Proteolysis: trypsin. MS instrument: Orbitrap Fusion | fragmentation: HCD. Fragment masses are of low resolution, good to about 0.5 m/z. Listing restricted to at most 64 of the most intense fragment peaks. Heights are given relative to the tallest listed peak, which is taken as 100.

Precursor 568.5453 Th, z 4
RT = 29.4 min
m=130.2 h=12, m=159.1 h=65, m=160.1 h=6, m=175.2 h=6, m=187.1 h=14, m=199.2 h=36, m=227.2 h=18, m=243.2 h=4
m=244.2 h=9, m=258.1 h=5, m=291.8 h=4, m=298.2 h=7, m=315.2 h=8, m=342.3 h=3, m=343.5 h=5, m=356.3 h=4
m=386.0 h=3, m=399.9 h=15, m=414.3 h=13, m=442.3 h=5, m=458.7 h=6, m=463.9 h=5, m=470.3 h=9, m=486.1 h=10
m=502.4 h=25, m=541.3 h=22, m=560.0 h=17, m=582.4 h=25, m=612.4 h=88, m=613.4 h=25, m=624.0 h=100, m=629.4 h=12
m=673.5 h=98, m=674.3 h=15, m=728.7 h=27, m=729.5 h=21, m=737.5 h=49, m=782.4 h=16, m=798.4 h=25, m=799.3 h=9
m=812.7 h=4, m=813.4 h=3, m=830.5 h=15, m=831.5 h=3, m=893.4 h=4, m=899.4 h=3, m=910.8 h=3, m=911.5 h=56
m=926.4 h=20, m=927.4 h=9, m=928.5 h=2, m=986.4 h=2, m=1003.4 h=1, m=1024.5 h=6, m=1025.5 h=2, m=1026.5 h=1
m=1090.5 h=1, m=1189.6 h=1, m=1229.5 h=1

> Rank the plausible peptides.
* RIAEAAWQVNESTENIGARR, very strong

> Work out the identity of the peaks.
* 159.1 = W immonium
* 175.2 = y1
* 399.9 = b7++
* 458.7 = y8++
* 463.9 = b8++
* 470.3 = b4
* 502.4 = y9++
* 541.3 = b5
* 612.4 = b6
* 613.4 = b6 isotope
* 624.0 = y11++
* 673.5 = y12++
* 728.7 = b13++ or y13-H2O++
* 737.5 = y13++
* 798.4 = b7
* 799.3 = b7 isotope
* 830.5 = y14++
* 899.4 = y8-NH3
* 926.4 = b8
* 927.4 = b8 isotope
* 986.4 = y9-NH3
* 1003.4 = y9

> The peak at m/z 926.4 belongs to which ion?
m/z: 926.4 | Ion: b8 | Description: the first 8 residues (RIAEAAWQ), charge 1+